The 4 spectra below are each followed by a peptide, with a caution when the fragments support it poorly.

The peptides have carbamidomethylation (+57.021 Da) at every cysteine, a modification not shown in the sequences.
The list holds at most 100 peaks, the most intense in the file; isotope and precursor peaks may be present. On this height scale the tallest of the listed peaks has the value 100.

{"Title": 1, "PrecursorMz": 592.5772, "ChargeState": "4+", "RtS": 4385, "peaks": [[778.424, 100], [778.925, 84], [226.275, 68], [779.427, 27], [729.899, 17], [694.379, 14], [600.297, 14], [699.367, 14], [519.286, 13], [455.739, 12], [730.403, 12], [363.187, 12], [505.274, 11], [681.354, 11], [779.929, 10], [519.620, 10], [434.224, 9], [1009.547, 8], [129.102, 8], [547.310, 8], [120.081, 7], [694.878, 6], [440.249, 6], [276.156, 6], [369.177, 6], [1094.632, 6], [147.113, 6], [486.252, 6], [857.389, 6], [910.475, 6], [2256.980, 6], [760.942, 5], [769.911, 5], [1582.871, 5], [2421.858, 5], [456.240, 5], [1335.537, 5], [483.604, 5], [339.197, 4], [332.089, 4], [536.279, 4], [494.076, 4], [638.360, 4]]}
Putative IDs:
1) ESLGVNVLPASSRPAGSVVIASEK: 0.90
Calculated monoisotopic mass: 2366.2805 Da
Precursor error: -0.4 ppm
Matched intensity: 68%
Peak assignments:
* 129.102 = y1-H2O
* 147.113 = y1
* 276.156 = y2
* 363.187 = y3
* 369.177 = b4-H2O
* 434.224 = y4
* 486.252 = b5
* 519.286 = y16+++
* 519.620 = y16+++ iso1
* 547.310 = y5
* 600.297 = b6
* 681.354 = b7-H2O
* 694.379 = y14++
* 694.878 = y14++ iso1
* 699.367 = b7
* 729.899 = y15++
* 730.403 = y15++ iso1
* 769.911 = y16-NH3++
* 778.424 = y16++
* 778.925 = y16++ iso1
* 779.427 = y16++ iso2
* 779.929 = y16++ iso3

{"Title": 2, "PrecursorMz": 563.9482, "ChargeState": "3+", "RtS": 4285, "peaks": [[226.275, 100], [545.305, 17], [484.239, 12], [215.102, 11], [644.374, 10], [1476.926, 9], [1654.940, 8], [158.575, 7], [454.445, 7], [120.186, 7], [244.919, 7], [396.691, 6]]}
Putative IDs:
1) VDALGDTSDATVGIEAR: 0.60
2) something unlisted: 0.40
Peak assignments:
* 215.102 = b2
* 545.305 = y5
* 644.374 = y6

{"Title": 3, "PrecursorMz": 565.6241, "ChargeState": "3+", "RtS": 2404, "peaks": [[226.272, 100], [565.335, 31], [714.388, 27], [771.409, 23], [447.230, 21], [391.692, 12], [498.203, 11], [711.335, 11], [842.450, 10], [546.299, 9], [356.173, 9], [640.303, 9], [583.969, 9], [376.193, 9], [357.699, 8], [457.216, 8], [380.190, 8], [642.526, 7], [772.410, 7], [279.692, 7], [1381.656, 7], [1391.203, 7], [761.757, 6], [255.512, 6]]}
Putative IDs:
1) QQGPGTAAAAAGPAVAGSGR: 0.90
Calculated monoisotopic mass: 1693.8496 Da
Precursor error: +0.5 ppm
Matched intensity: 37%
Peak assignments:
* 357.699 = y8++
* 376.193 = y4
* 447.230 = y5
* 546.299 = y6
* 640.303 = b7
* 711.335 = b8
* 714.388 = y8
* 771.409 = y9
* 772.410 = y9 iso1
* 842.450 = y10

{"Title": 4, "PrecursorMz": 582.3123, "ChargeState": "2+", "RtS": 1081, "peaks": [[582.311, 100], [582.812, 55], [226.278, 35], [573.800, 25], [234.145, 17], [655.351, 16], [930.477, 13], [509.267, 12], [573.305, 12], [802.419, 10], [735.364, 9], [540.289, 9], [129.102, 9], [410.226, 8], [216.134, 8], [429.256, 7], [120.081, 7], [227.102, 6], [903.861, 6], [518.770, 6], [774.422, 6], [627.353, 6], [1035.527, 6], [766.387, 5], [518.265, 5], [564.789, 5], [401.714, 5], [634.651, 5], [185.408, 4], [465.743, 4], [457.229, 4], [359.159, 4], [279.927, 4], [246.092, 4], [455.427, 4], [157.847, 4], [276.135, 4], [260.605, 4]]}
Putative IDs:
1) RGSKPEFQSK: 0.90
Calculated monoisotopic mass: 1162.6095 Da
Precursor error: +0.5 ppm
Matched intensity: 74%
Peak assignments:
* 120.081 = F immonium
* 129.102 = y1-H2O
* 216.134 = y2-H2O
* 227.102 = int(PE)
* 234.145 = y2
* 276.135 = int(FQ)
* 401.714 = b7++
* 429.256 = b4
* 457.229 = b8-NH3++
* 465.743 = b8++
* 509.267 = y4
* 573.305 = precursor-H2O++
* 573.800 = precursor-NH3++
* 582.311 = precursor++
* 582.812 = precursor++ iso1
* 627.353 = a6
* 655.351 = b6
* 735.364 = y6
* 774.422 = a7
* 802.419 = b7
* 930.477 = b8

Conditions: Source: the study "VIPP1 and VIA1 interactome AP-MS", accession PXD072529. Species listed for the study: Synechocystis sp. PCC 6803 and Chlamydomonas reinhardtii. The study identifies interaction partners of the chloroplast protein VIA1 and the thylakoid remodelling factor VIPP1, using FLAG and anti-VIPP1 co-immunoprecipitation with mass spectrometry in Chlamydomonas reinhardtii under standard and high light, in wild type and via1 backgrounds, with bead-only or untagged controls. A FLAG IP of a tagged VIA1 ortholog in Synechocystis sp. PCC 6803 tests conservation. Experimental condition: extract: co-immunoprecipitation eluate, in-gel trypsin digest. The peptides result from digestion with trypsin. Fragmented using HCD.